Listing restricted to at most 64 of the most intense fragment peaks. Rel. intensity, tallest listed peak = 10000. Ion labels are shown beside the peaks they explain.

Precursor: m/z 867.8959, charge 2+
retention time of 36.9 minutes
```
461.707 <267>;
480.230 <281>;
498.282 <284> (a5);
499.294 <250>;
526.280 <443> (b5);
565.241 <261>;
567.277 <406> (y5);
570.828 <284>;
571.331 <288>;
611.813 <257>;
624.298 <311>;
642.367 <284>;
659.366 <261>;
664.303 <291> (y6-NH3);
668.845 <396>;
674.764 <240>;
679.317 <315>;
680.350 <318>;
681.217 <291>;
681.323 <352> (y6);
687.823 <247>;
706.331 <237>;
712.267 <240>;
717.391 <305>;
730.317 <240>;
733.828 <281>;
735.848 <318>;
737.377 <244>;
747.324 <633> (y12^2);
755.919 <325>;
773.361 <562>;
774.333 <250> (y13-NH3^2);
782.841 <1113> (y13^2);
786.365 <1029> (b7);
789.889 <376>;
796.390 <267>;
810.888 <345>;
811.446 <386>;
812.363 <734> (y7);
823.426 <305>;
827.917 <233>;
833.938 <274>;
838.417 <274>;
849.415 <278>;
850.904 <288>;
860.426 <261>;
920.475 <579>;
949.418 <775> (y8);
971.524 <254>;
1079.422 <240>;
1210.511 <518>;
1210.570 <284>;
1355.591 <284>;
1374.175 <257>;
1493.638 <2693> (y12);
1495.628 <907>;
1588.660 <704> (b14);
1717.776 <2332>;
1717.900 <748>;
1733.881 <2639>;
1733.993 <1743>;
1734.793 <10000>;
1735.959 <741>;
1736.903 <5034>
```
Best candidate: GLAHFMEHMNFN(+0.98)GTK (60%)

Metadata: In terms of species, the sample is from Chryseobacterium nematophagum. Enzymatic digestion was performed using trypsin. The instrument used was timsTOF HT.